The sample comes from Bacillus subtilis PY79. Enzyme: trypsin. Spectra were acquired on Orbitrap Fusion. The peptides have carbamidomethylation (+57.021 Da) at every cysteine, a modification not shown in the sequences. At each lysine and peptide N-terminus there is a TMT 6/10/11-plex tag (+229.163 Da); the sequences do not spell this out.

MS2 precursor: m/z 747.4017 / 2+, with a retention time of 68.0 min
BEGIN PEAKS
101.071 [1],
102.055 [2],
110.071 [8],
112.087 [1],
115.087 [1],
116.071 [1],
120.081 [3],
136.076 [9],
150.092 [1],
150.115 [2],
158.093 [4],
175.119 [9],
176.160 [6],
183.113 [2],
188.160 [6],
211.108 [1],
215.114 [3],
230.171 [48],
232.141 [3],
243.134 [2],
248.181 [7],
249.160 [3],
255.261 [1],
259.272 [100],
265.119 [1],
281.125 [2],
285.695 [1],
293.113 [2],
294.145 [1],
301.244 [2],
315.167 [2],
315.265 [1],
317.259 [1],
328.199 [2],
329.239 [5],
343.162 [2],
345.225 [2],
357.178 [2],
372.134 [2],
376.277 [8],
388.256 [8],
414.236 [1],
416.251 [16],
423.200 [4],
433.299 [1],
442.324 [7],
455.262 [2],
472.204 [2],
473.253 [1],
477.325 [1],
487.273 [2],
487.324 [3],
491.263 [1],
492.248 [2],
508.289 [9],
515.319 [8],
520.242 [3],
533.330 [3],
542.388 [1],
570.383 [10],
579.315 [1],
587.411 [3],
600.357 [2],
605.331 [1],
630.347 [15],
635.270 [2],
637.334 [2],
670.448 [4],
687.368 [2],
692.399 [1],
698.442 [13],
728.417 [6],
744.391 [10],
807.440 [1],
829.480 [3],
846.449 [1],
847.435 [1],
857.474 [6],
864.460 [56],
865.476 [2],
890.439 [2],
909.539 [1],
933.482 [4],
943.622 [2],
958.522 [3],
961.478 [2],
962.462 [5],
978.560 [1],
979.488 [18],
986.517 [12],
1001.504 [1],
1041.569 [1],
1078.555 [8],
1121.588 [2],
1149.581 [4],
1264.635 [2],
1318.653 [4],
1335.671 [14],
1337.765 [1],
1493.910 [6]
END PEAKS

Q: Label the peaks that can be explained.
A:
- 864.460: y8
- 230.171: intact tag
- 979.488: y9
- 416.251: b1
- 630.347: b3
- 986.517: b7
- 744.391: b5
- 508.289: y4
- 175.119: y1
- 136.076: imm Y
- 388.256: a1
- 1078.555: y10
- 515.319: b2
- 857.474: b6
- 962.462: y9-17
- 1149.581: b8
- 158.093: y1-17
- 232.141: y2
- 829.480: a6
- 215.114: y2-17
- 958.522: a7
- 487.324: a2
- 357.178: GGIE internal
- 961.478: y9-18
- 1121.588: a8
- 328.199: y3-17
- 345.225: y3
- 343.162: N(deam)GGI internal
- 637.334: y5
- 102.055: imm E
- 687.368: b4
- 847.435: y8-17
- 846.449: y8-18
- 807.440: y7
- 112.087: imm R-17
- 491.263: y4-17

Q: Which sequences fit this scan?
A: WVN(deam)GGIEYIGR, secure

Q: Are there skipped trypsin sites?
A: No site was missed.